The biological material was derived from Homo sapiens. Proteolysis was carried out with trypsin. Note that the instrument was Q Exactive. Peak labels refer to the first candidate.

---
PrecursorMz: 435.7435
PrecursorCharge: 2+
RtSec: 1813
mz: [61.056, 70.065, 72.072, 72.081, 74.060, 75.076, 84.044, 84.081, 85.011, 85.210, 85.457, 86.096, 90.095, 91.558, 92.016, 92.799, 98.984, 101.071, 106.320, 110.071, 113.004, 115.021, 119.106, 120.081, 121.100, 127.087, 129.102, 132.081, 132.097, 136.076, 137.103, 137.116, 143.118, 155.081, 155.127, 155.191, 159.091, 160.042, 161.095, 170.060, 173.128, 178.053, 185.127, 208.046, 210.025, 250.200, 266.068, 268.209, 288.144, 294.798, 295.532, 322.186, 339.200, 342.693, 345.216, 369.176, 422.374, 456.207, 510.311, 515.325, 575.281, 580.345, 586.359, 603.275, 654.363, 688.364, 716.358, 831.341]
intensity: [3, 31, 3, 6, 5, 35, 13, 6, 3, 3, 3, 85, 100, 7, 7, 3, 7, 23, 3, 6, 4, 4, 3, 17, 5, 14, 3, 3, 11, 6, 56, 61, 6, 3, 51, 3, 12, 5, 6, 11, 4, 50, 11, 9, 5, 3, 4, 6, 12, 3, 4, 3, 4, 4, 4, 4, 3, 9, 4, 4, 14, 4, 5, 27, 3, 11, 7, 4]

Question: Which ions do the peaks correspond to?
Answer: imm L/I = 86.10, imm F = 120.08, y1-18 = 137.12, y1 = 155.13, y2-18 = 250.20, y2 = 268.21, b3 = 369.18, b4 = 456.21, a5 = 575.28, b5 = 603.28, a6 = 688.36, b6 = 716.36

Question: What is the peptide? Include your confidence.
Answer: SR(+10.01)DSFLK(+8.01), probability 95%

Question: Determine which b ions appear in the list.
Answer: b3, b4, b5 and b6.

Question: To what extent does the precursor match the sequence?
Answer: The computed m/z is 435.7436; the error is therefore -0.2 ppm.